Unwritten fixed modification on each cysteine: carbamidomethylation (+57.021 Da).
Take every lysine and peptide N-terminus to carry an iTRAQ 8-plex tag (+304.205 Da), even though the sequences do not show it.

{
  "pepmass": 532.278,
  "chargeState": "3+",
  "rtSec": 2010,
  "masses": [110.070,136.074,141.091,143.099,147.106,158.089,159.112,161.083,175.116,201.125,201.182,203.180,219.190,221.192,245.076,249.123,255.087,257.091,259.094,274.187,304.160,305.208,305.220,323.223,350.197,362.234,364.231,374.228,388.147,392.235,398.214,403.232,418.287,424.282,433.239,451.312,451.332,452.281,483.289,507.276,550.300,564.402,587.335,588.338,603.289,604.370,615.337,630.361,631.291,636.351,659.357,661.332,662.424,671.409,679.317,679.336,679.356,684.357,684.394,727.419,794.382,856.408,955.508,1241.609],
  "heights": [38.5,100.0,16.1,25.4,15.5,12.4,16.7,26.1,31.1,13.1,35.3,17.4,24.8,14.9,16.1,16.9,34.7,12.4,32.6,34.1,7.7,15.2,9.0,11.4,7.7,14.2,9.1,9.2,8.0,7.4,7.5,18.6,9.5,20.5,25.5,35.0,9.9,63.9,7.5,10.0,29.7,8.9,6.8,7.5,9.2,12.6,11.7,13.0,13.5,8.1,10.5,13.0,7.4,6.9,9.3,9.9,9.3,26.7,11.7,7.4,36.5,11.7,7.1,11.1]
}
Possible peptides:
1) FYSVDEFEVR - very high
Modified residues: only the fixed ones
Molecular formula: C67[13C]7H107N16[15N]O22
Theoretical neutral mass: 1593.7982 Da
Matched intensity: 35%
Cleavages seen: 8 of 9
Residues the ladder does not order: S3-V4
Explained peaks: y1 (175.116), y2 (274.187), y3 (403.232), y4 (550.300), y5 (679.336), y6 (794.382), b1 (452.281), b2 (615.337), y5-H2O (661.332), b3-H2O (684.357), a1 (424.282), Y immonium (136.074)

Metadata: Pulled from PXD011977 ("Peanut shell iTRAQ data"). The sample was taken from Arachis hypogaea. Sample conditions: run type: fraction series; material: shell; extract: high-pH reversed-phase peptide fraction; itraq channels: mixed treatment conditions. Digestion enzyme: trypsin. These spectra were measured on TripleTOF 5600.